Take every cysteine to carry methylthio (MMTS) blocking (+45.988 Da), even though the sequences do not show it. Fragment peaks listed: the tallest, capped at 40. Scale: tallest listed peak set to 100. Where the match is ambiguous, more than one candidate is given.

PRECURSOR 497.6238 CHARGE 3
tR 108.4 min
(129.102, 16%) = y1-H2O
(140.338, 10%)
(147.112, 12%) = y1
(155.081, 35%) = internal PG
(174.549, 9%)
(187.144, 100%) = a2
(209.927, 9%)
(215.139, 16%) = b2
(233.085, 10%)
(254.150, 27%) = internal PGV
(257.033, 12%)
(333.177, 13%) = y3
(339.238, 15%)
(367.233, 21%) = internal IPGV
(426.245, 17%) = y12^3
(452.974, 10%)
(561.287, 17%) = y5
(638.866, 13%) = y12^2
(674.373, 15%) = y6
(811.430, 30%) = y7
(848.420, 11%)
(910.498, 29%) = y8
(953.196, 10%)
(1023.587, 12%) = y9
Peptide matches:
#1 TIPGVIVHLIDGEK (prob. 99%)
Modifications: none
Mass error: -0.6 ppm
Matched intensity: 80%
Backbone bonds with an ion: 8 of 13
Specificity: one end was not made by the enzyme

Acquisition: This one is from Marchantia polymorpha. Digestion protease: trypsin. Fragmentation: HCD; instrument: Orbitrap Exploris 480.